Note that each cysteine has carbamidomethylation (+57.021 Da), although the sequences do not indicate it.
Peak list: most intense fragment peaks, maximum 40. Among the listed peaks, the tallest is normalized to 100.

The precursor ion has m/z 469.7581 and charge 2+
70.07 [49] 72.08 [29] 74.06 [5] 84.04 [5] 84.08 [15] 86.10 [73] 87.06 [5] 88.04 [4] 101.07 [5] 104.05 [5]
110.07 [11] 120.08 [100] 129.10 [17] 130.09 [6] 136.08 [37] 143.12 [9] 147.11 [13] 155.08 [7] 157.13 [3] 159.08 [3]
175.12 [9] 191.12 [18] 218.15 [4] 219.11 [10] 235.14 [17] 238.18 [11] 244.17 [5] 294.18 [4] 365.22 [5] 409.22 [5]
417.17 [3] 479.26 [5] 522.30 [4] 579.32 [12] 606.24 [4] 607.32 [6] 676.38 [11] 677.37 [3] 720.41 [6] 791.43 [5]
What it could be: {"FALQNFAK": "50%", "FAIQNFAK": "50%"}
I/L variants: identical fragment masses.
Measured neutral mass: 937.502 Da
Fragment assignments (top candidate): 120.08 imm. F | 86.10 imm. L/I | 191.12 a(2) | 129.10 y(1)-18 | 84.08 imm. K-17 | 147.11 y(1) | 219.11 b(2) | 130.09 y(1)-17 | 607.32 y(5) | 720.41 y(6) | 84.04 imm. Q-17 | 365.22 y(3) | 479.26 y(4) | 101.07 imm. Q | 87.06 imm. N | 791.43 y(7) | 218.15 y(2)

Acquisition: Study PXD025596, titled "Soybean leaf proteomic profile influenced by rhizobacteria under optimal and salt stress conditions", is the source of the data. This sample is of Glycine max origin. Experimental condition: material: leaf; setting: growth chamber, vermiculite; time: 28 days after planting. Digestion protease: trypsin. MS/MS acquired on Q Exactive HF.